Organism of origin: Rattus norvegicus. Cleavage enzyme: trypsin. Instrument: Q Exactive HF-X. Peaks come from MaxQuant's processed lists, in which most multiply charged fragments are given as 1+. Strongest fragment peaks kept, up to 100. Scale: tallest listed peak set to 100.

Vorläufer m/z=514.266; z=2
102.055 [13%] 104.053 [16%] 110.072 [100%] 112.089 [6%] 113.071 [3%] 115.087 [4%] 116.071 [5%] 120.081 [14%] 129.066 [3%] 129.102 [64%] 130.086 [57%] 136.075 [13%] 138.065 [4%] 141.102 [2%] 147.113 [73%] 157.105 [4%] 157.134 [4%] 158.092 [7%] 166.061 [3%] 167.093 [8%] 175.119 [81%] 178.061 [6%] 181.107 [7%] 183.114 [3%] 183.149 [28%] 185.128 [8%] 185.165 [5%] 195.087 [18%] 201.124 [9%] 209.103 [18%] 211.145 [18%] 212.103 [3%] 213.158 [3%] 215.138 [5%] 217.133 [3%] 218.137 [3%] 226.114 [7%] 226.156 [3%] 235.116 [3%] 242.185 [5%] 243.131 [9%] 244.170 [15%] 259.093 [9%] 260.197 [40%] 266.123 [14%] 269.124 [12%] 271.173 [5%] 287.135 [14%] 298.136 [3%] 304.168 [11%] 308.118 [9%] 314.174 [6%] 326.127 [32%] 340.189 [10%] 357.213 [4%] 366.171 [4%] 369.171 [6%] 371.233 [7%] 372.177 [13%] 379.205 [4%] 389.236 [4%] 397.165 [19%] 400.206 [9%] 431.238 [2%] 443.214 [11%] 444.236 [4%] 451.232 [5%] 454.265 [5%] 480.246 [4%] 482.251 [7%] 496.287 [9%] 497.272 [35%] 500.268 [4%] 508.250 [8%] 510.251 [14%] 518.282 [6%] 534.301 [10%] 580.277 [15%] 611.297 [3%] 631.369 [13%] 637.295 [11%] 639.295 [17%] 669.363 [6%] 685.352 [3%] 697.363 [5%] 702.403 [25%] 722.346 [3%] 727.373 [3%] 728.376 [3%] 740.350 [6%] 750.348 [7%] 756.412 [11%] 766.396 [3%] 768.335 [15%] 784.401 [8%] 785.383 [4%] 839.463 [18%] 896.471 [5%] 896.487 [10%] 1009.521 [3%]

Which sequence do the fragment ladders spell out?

A neutral mass of 1026.517 Da follows from the precursor at m/z 514.266 with charge 2+.

y ions read from the C-terminal end; the starting point is water plus a proton (19.018):
y1 147.113: +128.095 = K
y2 260.197: +113.084 = L/I
y3 389.236: +129.039 = E
y4 518.282: +129.046 = E
y5 631.369: +113.087 = L/I
y6 702.403: +71.034 = A
y7 839.463: +137.060 = H
y8 896.487: +57.024 = G
From the end of the y ladder to the whole peptide (MH+): 131.04 = M

b-ion ladder, read starting at the N-terminus, from a single proton (1.007):
b(n) 326.127: +325.120 = an unassigned stretch
b(n) 397.165: +71.038 = A
b(n) 510.251: +113.086 = L/I
b(n) 639.295: +129.044 = E
b(n) 768.335: +129.040 = E
What is left from the last b ion to MH+ less water: 241.18 = a gap consistent with K + L/I

The peptide in the match is MGHALEEIK, at 1026.517 Da by calculation. The masses do not tell L from I, so that choice is not read from the ladders.

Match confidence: 99%
Peak identities:
  110.072 imm. H
  147.113 y1
  129.102 y1-H2O
  130.086 y1-NH3
  260.197 y2
  326.127 b3
  702.403 y6
  397.165 b4
  839.463 y7
  639.295 b6
  104.053 imm. M
  768.335 b7
  266.123 internal GHA
  510.251 b5
  372.177 internal LEE
  102.055 imm. E
  631.369 y5
  443.214 internal ALEE
  896.487 y8
  308.118 b3-H2O
  371.233 y3-H2O
  518.282 y4
  314.174 internal ALE
  369.171 a4
  242.185 y2-H2O
  451.232 internal HALE
  500.268 y4-H2O
  389.236 y3
  298.136 a3
  611.297 a6